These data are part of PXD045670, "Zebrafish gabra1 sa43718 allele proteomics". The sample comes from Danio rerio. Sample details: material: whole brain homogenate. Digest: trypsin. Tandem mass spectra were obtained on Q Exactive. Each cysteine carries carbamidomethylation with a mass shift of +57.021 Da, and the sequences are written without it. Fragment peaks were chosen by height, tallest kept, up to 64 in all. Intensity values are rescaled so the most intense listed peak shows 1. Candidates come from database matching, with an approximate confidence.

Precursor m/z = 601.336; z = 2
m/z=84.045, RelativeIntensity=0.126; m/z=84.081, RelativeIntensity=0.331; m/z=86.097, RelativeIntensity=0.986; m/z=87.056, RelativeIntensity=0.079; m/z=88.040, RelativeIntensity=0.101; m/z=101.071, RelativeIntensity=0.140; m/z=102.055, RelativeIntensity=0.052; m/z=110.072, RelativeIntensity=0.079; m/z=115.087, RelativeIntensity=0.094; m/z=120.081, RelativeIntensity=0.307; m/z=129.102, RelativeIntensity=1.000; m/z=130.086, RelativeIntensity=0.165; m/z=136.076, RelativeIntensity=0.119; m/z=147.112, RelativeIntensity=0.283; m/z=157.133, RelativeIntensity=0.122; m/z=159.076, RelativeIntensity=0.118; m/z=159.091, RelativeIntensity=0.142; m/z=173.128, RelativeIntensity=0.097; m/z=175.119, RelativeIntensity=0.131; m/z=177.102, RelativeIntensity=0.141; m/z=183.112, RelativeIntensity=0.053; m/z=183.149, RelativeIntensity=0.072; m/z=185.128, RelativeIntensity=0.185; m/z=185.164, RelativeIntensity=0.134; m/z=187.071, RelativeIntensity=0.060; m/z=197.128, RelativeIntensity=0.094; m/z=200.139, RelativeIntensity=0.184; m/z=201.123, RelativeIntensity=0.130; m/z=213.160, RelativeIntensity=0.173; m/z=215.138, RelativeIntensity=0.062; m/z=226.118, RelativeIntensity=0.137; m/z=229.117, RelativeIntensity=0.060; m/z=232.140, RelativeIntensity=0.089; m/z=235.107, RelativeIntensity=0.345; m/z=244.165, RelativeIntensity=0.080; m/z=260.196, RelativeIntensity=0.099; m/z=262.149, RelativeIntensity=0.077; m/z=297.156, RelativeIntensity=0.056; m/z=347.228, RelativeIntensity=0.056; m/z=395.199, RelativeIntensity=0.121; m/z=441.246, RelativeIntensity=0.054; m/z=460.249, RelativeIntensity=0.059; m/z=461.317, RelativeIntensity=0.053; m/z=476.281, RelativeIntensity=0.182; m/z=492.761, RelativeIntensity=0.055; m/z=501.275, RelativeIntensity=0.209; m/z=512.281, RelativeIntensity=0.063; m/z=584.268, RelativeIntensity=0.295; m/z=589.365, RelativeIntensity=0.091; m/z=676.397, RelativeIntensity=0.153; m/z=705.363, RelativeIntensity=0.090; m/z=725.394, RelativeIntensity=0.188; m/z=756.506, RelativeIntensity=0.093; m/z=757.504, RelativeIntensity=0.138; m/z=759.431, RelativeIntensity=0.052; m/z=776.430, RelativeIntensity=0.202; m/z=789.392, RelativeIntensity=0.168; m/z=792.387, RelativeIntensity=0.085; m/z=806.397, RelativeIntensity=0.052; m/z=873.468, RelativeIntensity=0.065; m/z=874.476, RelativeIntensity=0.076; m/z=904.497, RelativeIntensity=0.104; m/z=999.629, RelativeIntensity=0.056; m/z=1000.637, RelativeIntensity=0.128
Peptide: LSPQAMNSIIK
Confidence in the match: 0.99
Theoretical neutral mass: 1200.6536 Da | Intensity explained: 43% | Backbone bonds with an ion: 5 of 10 | Source protein: Sorcin (sri, F1R4I7) | Location: 128-138 | Protein's organism: Danio rerio
Ion assignments: {"y1": 147.112, "y2": 260.196, "y7": 776.430, "y8": 904.497, "y9^2": 501.275, "b2": 201.123, "y1-H2O": 129.102, "y1-NH3": 130.086, "y9-NH3^2": 492.761, "b2-H2O": 183.112, "a2": 173.128, "int(PQA)": 297.156, "imm(Q-NH3)": 84.045, "imm(K-NH3)": 84.081, "imm(L/I)": 86.097, "imm(N)": 87.056, "imm(Q)": 101.071}